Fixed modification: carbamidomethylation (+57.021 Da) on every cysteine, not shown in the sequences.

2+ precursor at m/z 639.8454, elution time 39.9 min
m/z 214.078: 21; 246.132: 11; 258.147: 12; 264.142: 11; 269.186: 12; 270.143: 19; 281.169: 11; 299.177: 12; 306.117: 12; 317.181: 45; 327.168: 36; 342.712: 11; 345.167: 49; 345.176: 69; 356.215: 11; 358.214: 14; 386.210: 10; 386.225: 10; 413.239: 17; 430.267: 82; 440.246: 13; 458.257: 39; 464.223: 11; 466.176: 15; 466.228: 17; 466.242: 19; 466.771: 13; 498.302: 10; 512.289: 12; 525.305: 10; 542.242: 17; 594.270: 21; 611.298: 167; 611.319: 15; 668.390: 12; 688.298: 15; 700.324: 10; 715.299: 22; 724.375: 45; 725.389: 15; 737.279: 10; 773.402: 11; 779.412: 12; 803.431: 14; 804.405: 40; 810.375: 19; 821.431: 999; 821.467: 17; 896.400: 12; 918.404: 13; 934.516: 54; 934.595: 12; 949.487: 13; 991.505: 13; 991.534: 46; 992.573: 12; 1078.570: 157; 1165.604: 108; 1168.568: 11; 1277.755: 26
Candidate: ISSGLPIFAMSR (confidence 99%)
Mods: none; Precursor neutral mass: 1277.676 Da
Interpreted peaks: b3-H2O (270.14), a4 (317.18), b4-H2O (327.17), b4 (345.18), internal-PIF (358.21), a5 (430.27), b5-H2O (440.25), b5 (458.26), y4 (464.22), y5-NH3 (594.27), y5 (611.30), b7 (668.39), y6 (724.38), y7-H2O (803.43), y7-NH3 (804.41), y7 (821.43), y8 (934.52), y9 (991.53), y10 (1078.57), y11 (1165.60)

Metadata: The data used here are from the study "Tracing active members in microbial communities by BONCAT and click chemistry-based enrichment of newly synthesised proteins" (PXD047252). The study covers Saccharomyces cerevisiae and Escherichia coli str. K-12 substr. W3110. Recorded for this sample: extract: newly synthesised protein eluate (amino acid-blocked streptavidin beads). The proteins underwent trypsin digestion. Mass spectrometer used: Bruker Daltonics timsTOF series.